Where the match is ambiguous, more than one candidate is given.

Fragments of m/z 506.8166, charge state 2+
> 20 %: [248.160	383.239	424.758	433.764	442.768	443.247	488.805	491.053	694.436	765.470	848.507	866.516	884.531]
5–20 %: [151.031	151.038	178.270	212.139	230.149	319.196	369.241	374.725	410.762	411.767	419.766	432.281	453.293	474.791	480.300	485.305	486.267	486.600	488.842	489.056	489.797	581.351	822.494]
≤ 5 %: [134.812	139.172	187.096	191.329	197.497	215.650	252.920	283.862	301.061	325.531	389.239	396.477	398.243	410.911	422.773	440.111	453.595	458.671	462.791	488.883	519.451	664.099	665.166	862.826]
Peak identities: 248.160 (y2 +TK); 319.196 (y3 +A); 432.281 (y4 +L); 422.773 (y7++ +RKQ); 453.293 (b4); 581.351 (b5 +Q); 694.436 (b6 +L); 765.470 (b7 +A); 383.239 (b7++); 866.516 (b8 +T); 433.764 (b8++); 230.149 (y2-H2O); 374.725 (b7-NH3++); 848.507 (b8-H2O); 424.758 (b8-H2O++)
Best candidate: APRKQLATK
Est. probability: 99%
PTMs: none
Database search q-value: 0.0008
Measured neutral mass: 1011.619 Da
Residues the ladder does not order: A1-P2, R3-K4

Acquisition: The origin of the sample is Homo sapiens. Experimental condition: extract: HLA ligand immunoaffinity purification; method: Orbitrap Fusion Lumos DDA. The peptides went into the measurement without being digested by a protease. How were the ions fragmented? By CID.